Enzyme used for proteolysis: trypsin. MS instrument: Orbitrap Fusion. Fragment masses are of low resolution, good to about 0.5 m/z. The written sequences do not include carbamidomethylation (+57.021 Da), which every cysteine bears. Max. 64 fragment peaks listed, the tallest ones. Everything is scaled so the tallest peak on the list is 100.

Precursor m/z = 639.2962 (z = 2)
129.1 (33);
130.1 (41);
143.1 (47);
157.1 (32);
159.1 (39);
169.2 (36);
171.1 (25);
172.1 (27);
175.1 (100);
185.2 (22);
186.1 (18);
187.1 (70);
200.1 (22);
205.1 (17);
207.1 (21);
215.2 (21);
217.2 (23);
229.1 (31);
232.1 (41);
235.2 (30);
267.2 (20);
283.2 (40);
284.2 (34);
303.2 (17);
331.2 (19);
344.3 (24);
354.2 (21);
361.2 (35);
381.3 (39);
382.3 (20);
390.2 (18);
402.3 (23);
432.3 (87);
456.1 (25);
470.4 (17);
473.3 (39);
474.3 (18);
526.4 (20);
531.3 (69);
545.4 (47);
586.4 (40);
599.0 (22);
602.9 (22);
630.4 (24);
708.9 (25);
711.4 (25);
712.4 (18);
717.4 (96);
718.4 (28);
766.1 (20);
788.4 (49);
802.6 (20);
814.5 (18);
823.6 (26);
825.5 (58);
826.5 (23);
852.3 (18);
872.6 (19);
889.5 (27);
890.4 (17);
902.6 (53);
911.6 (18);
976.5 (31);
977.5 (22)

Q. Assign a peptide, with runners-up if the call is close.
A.
1. GNGM[Oxidation]NAWVAWR - 0.99

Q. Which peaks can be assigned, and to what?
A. 175.1: y1, 361.2: y2, 432.3: y3, 531.3: y4, 717.4: y5, 788.4: y6, 902.6: y7, 172.1: b2, 229.1: b3, 157.1: y1-H2O, 630.4: parent-H2O^2+, 159.1: W immonium, 718.4: y5 isotope